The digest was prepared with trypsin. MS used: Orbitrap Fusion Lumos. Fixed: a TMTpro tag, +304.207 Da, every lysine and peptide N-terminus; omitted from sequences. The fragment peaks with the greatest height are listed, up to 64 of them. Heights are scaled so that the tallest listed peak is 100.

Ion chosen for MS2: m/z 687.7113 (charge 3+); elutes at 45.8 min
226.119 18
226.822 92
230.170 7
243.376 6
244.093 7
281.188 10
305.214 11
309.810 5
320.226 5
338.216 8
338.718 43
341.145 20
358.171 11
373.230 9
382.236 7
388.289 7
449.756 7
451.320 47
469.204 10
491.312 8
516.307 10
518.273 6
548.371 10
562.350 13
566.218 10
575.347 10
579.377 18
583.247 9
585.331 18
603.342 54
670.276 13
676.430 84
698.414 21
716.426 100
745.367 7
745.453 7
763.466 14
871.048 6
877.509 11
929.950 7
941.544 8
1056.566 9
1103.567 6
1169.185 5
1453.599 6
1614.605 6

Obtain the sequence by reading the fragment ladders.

Precursor m/z 687.7113, charge 3+, neutral mass 2060.112 Da.

The y-ion series, read from the C-terminus, with a start of 19.018 (water plus a proton):
y1 451.320: +432.302 = K(+304.21)
y2 579.377: +128.057 = Q
y3 676.430: +97.053 = P
y4 763.466: +87.036 = S
y5 877.509: +114.043 = N
Between the last y ion and the whole peptide (MH+): 1183.61 = a stretch of undetermined residues

b series, read from the N-terminus, beginning at a proton (1.007):
b2 516.307: +515.300 = a gap that could be N + P, after taking off the terminal +304.21
b3 603.342: +87.035 = S
b4 716.426: +113.084 = L/I
b6 941.544: +225.118 = a gap that could be P + Q
b7 1056.566: +115.022 = D

Across the two ladders, b 1056.566 to the complement of y 877.509: 128.05 = Q

These steps get as far as <515.300>SL<225.118>DQNSPQK, leaving the gaps open. L = Leu or Ile.

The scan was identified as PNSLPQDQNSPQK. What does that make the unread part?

[TMTpro]-PN weighs 515.303, for the gap of 515.300.
PQ weighs 225.111, for the gap of 225.118.
Calculated mass 2060.115 Da; observed 2060.112 Da.

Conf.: 99%
Identified fragments:
- internal PQ, 226.12
- internal QD, 244.09
- whole tag, 305.21
- y3++, 338.72
- internal PQD, 341.15
- y4-H2O++, 373.23
- y4++, 382.24
- y1, 451.32
- internal PQDQ, 469.20
- b2, 516.31
- y2-NH3, 562.35
- a3, 575.35
- y2, 579.38
- internal PQDQN, 583.25
- b3-H2O, 585.33
- b3, 603.34
- internal PQDQNS, 670.28
- y3, 676.43
- b4-H2O, 698.41
- b4, 716.43
- y4-H2O, 745.45
- y4, 763.47
- y5, 877.51
- b6, 941.54
- b7, 1056.57
- y7-NH3, 1103.57